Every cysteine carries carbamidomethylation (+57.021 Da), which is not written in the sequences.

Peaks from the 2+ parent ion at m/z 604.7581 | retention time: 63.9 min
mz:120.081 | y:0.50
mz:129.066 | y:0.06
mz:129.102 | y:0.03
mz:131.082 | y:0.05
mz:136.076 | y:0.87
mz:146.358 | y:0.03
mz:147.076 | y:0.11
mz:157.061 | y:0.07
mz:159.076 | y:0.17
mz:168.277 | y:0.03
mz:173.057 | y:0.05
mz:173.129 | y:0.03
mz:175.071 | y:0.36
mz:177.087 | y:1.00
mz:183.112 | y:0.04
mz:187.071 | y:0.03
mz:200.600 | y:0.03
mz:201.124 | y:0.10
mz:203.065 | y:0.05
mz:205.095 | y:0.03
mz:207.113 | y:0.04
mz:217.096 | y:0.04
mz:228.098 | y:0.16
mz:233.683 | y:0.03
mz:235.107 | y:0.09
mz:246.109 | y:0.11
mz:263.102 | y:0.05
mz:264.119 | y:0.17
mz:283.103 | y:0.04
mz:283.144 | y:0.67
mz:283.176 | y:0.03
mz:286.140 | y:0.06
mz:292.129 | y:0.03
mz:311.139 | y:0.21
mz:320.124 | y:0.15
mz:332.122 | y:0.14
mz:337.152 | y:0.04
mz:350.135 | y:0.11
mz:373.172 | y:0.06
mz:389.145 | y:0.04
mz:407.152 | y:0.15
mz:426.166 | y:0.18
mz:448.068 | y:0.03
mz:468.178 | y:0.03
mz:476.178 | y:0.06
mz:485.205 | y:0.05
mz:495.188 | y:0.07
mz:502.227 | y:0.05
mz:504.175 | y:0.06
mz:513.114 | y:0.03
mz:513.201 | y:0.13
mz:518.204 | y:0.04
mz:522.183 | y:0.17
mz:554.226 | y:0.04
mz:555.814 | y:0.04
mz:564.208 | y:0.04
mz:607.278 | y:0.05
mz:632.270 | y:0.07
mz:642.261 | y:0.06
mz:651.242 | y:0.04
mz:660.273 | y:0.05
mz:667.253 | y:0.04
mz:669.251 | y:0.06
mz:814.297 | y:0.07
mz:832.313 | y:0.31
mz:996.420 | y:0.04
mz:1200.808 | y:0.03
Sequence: YFDSFGDLSSA - confident, 99%
Modifications: none
Calculated monoisotopic mass: 1207.5033 Da
Explained intensity: 80%
Backbone bonds with an ion: 7 of 10
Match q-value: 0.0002
Order not shown by the fragments: Y1-F2, G6-D7, S10-A11
Annotated peaks: {"120.08": "imm. F", "136.08": "imm. Y", "147.08": "internal-SS-CO", "157.06": "internal-SS-H2O", "159.08": "y2-H2O", "173.06": "internal-GD", "173.13": "internal-LS-CO", "175.07": "internal-SS", "177.09": "y2", "183.11": "internal-LS-H2O", "201.12": "internal-LS", "203.07": "internal-DS", "205.10": "internal-FG", "207.11": "internal-SF-CO", "217.10": "internal-SF-H2O", "235.11": "internal-SF", "246.11": "y3-H2O", "263.10": "internal-FD", "264.12": "y3", "283.14": "a2", "286.14": "internal-GDL", "292.13": "internal-SFG", "311.14": "b2", "320.12": "internal-FGD", "332.12": "internal-FDS-H2O", "350.14": "internal-FDS", "373.17": "internal-GDLS", "426.17": "b3", "485.21": "a4", "495.19": "b4-H2O", "513.20": "b4", "632.27": "a5", "642.26": "b5-H2O", "660.27": "b5", "814.30": "b7-H2O", "832.31": "b7"}

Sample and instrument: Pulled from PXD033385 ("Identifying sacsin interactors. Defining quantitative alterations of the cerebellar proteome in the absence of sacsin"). The study covers Homo sapiens and Mus musculus. Conditions of this sample: strain: C57BL/6; material: cerebellum; genotype: Sacs knockout; extract: whole tissue lysate (8 M urea); method: Orbitrap Exploris 480. The protease used was trypsin. Ions fragmented via HCD.